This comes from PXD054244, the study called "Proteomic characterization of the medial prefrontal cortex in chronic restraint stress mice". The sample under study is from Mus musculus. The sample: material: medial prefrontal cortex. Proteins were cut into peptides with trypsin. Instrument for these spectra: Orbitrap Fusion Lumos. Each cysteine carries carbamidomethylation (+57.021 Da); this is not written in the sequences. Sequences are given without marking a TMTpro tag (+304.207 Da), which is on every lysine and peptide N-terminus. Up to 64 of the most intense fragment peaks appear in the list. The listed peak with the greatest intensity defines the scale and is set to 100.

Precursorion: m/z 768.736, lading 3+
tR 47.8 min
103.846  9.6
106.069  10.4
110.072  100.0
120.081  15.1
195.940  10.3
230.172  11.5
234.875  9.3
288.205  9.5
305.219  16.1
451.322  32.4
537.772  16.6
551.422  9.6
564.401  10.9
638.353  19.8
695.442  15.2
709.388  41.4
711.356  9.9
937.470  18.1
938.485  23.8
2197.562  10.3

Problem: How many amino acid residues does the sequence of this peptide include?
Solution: Residues: 14.

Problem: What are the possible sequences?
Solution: FGEAPMHFCEVMLK - secure

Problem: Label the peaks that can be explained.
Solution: 110.072 [immonium H], 120.081 [immonium F], 451.322 [y1], 537.772 [b7++], 564.401 [y2], 638.353 [b3], 695.442 [y3], 709.388 [b4], 937.470 [b6]

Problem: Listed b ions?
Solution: b3, b4, b6 and b7.